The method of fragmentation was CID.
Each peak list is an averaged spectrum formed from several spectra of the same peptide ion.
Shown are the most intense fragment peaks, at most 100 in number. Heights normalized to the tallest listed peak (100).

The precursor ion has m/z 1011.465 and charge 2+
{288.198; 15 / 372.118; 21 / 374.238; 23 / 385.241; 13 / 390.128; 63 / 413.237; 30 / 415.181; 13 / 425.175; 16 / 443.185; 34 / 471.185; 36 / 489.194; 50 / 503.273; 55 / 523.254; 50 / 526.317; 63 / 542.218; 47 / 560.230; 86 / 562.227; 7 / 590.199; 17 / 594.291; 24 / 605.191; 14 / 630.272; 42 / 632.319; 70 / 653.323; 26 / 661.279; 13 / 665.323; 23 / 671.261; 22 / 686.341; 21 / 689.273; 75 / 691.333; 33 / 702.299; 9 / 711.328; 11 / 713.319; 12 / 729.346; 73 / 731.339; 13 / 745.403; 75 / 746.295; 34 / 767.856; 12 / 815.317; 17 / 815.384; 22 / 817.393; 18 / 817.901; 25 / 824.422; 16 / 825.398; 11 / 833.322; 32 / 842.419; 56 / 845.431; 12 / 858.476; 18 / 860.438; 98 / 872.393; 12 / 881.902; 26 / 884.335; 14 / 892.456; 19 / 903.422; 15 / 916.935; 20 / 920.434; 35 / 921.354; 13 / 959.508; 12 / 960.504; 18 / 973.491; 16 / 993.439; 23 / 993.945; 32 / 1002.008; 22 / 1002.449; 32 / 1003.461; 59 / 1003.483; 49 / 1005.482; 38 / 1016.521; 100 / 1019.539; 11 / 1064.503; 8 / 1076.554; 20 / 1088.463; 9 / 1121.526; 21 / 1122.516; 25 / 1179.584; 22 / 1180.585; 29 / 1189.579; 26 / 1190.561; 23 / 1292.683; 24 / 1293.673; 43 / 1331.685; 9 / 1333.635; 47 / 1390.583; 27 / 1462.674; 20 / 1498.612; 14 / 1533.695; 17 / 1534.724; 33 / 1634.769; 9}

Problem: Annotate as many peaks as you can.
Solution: 374.238 y3+ +LNK | 503.273 y4+ +E | 632.319 y5+ +E | 745.403 y6+ +L | 858.476 y7+ +I | 973.491 y8+ +D | 1189.579 y10+ +SE | 1333.635 y12+ +GS | 1462.674 y13+ +E | 1533.695 y14+ +A | 390.128 b3+ +EME | 489.194 b4+ +V | 560.230 b5+ +A | 689.273 b6+ +E | 746.295 b7+ +G | 833.322 b8+ +S | 1390.583 b13+ | 872.393 y16-H2O++ | 372.118 b3-H2O+ | 471.185 b4-H2O+ | 542.218 b5-H2O+ | 671.261 b6-H2O+ | 815.317 b8-H2O+ | 661.279 a6+ | 1002.449 parent-H2O++

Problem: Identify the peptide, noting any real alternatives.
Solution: EMEVAEGSSEDILEELNK
Confidence: very strong, 99%

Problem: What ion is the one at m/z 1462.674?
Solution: mz=1462.674; ion=y13+; description=the last 13 residues (EGSSEDILEELNK), charge 1+

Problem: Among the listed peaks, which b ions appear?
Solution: b3, b4, b5, b6, b7, b8 and b13.

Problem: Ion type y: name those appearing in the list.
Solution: y3, y4, y5, y6, y7, y8, y10, y12, y13 and y14.